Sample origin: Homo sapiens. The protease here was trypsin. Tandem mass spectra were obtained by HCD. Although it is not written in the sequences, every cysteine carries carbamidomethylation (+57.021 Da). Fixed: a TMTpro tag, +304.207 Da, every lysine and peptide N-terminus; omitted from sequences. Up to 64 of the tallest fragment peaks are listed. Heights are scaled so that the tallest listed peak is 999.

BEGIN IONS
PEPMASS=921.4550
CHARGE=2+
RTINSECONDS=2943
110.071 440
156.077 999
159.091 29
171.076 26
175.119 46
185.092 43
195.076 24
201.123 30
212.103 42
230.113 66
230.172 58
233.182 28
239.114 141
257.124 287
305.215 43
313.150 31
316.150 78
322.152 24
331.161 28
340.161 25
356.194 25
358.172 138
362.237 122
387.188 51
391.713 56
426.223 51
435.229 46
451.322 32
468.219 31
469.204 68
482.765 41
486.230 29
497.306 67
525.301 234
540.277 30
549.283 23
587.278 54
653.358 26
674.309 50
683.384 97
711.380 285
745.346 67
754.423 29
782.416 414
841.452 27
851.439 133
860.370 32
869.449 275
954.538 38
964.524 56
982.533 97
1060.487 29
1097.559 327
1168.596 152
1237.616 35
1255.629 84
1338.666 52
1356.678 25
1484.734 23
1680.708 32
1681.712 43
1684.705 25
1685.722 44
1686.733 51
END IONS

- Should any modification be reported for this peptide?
  No modifications to list.

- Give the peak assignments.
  [(156.077, "y1+"), (257.124, "y2+"), (358.172, "y3+"), (486.230, "y4+"), (587.278, "y5+"), (674.309, "y6+"), (745.346, "y7+"), (860.370, "y8+"), (1060.487, "y10+"), (362.237, "b1+"), (525.301, "b2+"), (711.380, "b3+"), (782.416, "b4+"), (869.449, "b5+"), (982.533, "b6+"), (1097.559, "b7+"), (1168.596, "b8+"), (1255.629, "b9+"), (1356.678, "b10+"), (1484.734, "b11+"), (239.114, "y2-H2O+"), (340.161, "y3-H2O+"), (468.219, "y4-H2O+"), (469.204, "y4-NH3+"), (851.439, "b5-H2O+"), (964.524, "b6-H2O+"), (1237.616, "b9-H2O+"), (1338.666, "b10-H2O+"), (497.306, "a2+"), (683.384, "a3+"), (754.423, "a4+"), (841.452, "a5+"), (954.538, "a6+"), (201.123, "internal SL"), (212.103, "internal TQ-H2O"), (230.113, "internal TQ"), (313.150, "internal TQT-H2O"), (316.150, "internal SLD"), (331.161, "internal TQT"), (387.188, "internal ASLD"), (110.071, "immonium H"), (159.091, "immonium W"), (305.215, "tag ion")]

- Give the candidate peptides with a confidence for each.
  GYWASLDASTQTTH - 99%

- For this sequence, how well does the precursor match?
  By calculation the m/z is 921.4531, which means an error of +2.1 ppm.